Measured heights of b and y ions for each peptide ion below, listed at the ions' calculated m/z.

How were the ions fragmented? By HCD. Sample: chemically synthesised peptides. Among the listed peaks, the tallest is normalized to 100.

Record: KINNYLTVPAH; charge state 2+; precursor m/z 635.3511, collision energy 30
156.077	89	y1
227.114	13	y2
242.186	4	b2
324.167	100	y3
356.229	3	b3
423.235	8	y4
424.237	2	b7^2+
470.272	2	b4
524.283	6	y5
633.336	4	b5
637.367	7	y6
746.420	4	b6
800.430	4	y7
847.467	5	b7
914.473	2	y8
946.536	18	b8
1028.516	6	y9
1114.625	8	b10
1141.600	2	y10

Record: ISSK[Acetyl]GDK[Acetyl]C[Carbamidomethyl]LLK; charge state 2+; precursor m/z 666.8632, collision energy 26
147.113	15	y1
201.123	14	b2
258.145	13	b5^2+
260.197	10	y2
373.281	5	y3
458.261	6	b4
523.289	35	y8^2+
533.312	10	y4
566.805	72	y9^2+
610.321	41	y10^2+
630.309	3	b6
703.417	13	y5
800.415	2	b7
818.444	12	y6
875.466	100	y7
960.445	2	b8
1045.571	16	y8
1073.530	5	b9
1132.603	31	y9
1186.614	3	b10
1219.635	20	y10

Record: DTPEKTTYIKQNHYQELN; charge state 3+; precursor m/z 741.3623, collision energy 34
133.061	100	y1
217.082	25	b2
246.145	20	y2
314.135	1	b3
375.187	2	y3
387.187	3	b7^2+
443.177	3	b4
503.246	2	y4
587.286	2	y9^2+
666.309	2	y5
672.320	8	b6
710.359	1	b12^2+
773.368	3	b7
778.889	5	b13^2+
826.407	2	y13^2+
860.420	5	b14^2+
890.455	2	y14^2+
924.450	3	b15^2+
936.431	4	b8
988.971	5	b16^2+
1003.503	4	y16^2+
1045.470	2	y8
1049.515	3	b9
1173.565	2	y9

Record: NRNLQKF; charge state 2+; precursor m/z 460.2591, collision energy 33
166.086	13	y1
271.151	5	b2
294.181	23	y2
385.194	41	b3
498.278	55	b4
626.337	100	b5
754.432	12	b6

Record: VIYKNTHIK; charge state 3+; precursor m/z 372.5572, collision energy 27
147.113	59	y1
213.160	11	b2
260.197	29	y2
370.724	22	y6^2+
397.256	9	y3
452.256	100	y7^2+
498.303	8	y4
508.798	42	y8^2+
612.346	46	y5
740.441	28	y6
903.505	8	y7

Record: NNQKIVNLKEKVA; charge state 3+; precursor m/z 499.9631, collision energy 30
189.123	40	y2
229.093	57	b2
287.682	12	y5^2+
299.669	13	b5^2+
317.218	12	y3
344.224	29	y6^2+
357.152	23	b3
401.245	37	y7^2+
446.261	50	y4
450.779	57	y8^2+
485.247	30	b4
507.321	100	y9^2+
571.369	76	y10^2+
574.356	61	y5
591.336	33	b10^2+
598.331	64	b5
635.398	57	y11^2+
655.383	57	b11^2+
687.440	22	y6
692.420	41	y12^2+
697.399	47	b6
704.917	14	b12^2+
801.483	44	y7
900.551	22	y8

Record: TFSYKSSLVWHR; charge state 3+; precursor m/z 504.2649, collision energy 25
175.119	3	y1
249.123	12	b2
249.632	6	y3^2+
299.166	6	y4^2+
312.178	6	y2
336.155	1	b3
457.735	2	b8^2+
498.257	45	y3
506.788	8	y8^2+
588.320	8	y9^2+
597.326	11	y4
631.836	100	y10^2+
705.370	17	y11^2+
710.410	1	y5
797.442	3	y6
801.378	3	b7
884.474	8	y7
914.462	11	b8
1012.569	2	y8
1013.530	3	b9

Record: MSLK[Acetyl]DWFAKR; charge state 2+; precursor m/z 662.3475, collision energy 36
175.119	36	y1
219.080	19	b2
303.214	11	y2
332.164	3	b3
374.251	21	y3
496.769	24	y7^2+
502.269	2	b4
521.319	26	y4
553.311	17	y8^2+
596.827	17	y9^2+
617.296	3	b5
707.399	76	y5
822.426	100	y6
992.531	67	y7
1105.615	27	y8
1192.647	22	y9

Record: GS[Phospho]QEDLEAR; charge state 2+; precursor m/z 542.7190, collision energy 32
175.119	15	y1
246.156	68	y2
375.199	43	y3
488.283	52	y4
603.310	95	y5
732.352	100	y6
860.411	3	y7

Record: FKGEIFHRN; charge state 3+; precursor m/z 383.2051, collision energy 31
133.061	2	y1
213.614	18	y3^2+
276.171	11	b2
287.148	17	y4^2+
289.162	25	y2
343.690	23	y5^2+
426.221	84	y3
436.722	39	y7^2+
462.235	8	b4
500.770	24	y8^2+
573.289	100	y4
575.319	6	b5
686.373	31	y5
815.416	9	y6
872.437	35	y7

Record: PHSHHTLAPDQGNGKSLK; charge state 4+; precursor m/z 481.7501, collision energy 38
147.113	47	y1
235.119	100	b2
260.197	13	y2
266.676	3	y5^2+
298.638	14	b5^2+
322.151	15	b3
323.698	2	y6^2+
347.229	45	y3
348.521	2	y10^3+
349.162	49	b6^2+
352.208	7	y7^2+
405.704	36	b7^2+
441.222	73	b8^2+
459.210	20	b4
473.751	3	y9^2+
475.324	11	y4
489.263	3	y14^3+
522.278	33	y10^2+
532.345	46	y5
547.262	10	b10^2+
557.796	3	y11^2+
596.269	13	b5
611.292	2	b11^2+
646.388	16	y6
697.316	14	b6
703.410	42	y7
810.401	7	b7
831.468	10	y8
845.437	2	y16^2+
881.438	17	b8
946.495	18	y9
1043.548	17	y10

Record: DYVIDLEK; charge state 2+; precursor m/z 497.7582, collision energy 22
147.113	2	y1
276.155	2	y2
279.098	61	b2
358.713	4	y6^2+
378.166	19	b3
389.239	3	y3
440.245	3	y7^2+
491.250	1	b4
504.266	13	y4
617.350	71	y5
716.419	100	y6